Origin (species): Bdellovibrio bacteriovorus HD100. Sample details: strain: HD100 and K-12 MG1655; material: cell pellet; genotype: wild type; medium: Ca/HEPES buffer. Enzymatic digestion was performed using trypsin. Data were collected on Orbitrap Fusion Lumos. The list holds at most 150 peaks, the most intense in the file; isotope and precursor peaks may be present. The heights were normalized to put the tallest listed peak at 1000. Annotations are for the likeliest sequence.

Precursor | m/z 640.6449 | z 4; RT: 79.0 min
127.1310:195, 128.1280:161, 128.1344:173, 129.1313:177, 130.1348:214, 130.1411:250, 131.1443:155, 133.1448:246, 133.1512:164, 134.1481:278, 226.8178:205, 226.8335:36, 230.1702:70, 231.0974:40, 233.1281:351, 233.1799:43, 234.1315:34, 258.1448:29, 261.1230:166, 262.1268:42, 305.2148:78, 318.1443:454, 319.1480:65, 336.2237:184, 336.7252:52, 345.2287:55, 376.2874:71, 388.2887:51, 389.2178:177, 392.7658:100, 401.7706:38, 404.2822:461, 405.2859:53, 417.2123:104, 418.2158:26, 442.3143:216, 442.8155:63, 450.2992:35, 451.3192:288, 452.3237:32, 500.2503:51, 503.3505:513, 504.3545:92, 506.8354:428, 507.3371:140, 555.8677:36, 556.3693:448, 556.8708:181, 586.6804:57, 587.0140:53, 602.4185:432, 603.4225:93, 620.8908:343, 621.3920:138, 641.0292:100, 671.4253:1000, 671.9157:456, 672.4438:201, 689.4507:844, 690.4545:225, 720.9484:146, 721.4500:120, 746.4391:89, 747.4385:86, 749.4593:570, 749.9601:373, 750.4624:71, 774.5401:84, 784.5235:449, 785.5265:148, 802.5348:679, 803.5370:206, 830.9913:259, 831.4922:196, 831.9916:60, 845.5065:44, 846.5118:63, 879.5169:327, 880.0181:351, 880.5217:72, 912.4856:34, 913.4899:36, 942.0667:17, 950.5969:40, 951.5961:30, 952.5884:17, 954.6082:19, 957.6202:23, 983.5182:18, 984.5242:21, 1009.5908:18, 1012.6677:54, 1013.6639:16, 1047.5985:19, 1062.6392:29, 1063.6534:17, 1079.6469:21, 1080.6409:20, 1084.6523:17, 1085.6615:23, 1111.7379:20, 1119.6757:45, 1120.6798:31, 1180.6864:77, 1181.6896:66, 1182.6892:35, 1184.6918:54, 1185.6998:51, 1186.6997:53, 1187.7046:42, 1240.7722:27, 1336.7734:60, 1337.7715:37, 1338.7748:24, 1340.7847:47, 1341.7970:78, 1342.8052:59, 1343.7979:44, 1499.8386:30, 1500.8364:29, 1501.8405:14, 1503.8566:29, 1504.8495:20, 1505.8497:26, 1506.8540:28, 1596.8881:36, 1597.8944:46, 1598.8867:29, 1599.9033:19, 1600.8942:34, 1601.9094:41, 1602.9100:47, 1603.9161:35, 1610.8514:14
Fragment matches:
y1 +K(+304.21): 451.3192
y2++ +K(+304.21): 442.3143
y3 +E: 1012.6677
y3++: 506.8354
y4 +V: 1111.7379
y4++: 556.3693
y5 +E: 1240.7722
y5++: 620.8908
y7++ +VT: 720.9484
y8++ +G: 749.4593
y9++ +Y: 830.9913
y10++ +P: 879.5169
y10+++: 586.6804
b1 +(+304.21)-V: 404.2822
b2 +V: 503.3505
b3 +V: 602.4185
b4 +S: 689.4507
b5 +L: 802.5348
b8 +PYG: 1119.6757
b5-H2O: 784.5235
a1: 376.2874
a5: 774.5401
int(TE): 231.0974
int(PY-CO): 233.1281
int(GVT): 258.1448
int(PY): 261.1230
int(PYG): 318.1443
int(PYGV): 417.2123
intact tag: 305.2148
tag reporter: 127.1310
tag reporter: 128.1280
tag reporter: 128.1344
tag reporter: 129.1313
tag reporter: 130.1348
tag reporter: 130.1411
tag reporter: 131.1443
tag reporter: 133.1448
tag reporter: 133.1512
tag reporter: 134.1481
int(PY-CO) isotope: 234.1315
int(PY) isotope: 262.1268
int(PYG) isotope: 319.1480
b1 isotope: 405.2859
int(PYGV) isotope: 418.2158
y2++ isotope: 442.8155
y1 isotope: 452.3237
b2 isotope: 504.3545
y3++ isotope: 507.3371
y4++ isotope: 556.8708
y10+++ isotope: 587.0140
b3 isotope: 603.4225
y5++ isotope: 621.3920
b4 isotope: 690.4545
y7++ isotope: 721.4500
y8++ isotope: 749.9601
y8++ 2nd isotope: 750.4624
b5-H2O isotope: 785.5265
b5 isotope: 803.5370
y9++ isotope: 831.4922
y9++ 2nd isotope: 831.9916
y10++ isotope: 880.0181
y10++ 2nd isotope: 880.5217
y3 isotope: 1013.6639
b8 isotope: 1120.6798
Assignment: (+304.21)-VVVSLPYGVTEVEK(+304.21)K(+304.21) [99%]
Mods: a TMTpro tag on the N-terminus, a TMTpro tag on K14 and a TMTpro tag on K15 | Formula: C100[13C]21H202N20[15N]6O32 | Theoretical neutral mass: 2558.5505 Da | Intensity explained: 73% | Cleavages seen: 13 of 14 | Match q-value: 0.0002 | Protein match: Cell shape-determining protein MreB (mreB, Q6MMA0) | Position in protein: 111-125 | Neutral mass: 2558.550 Da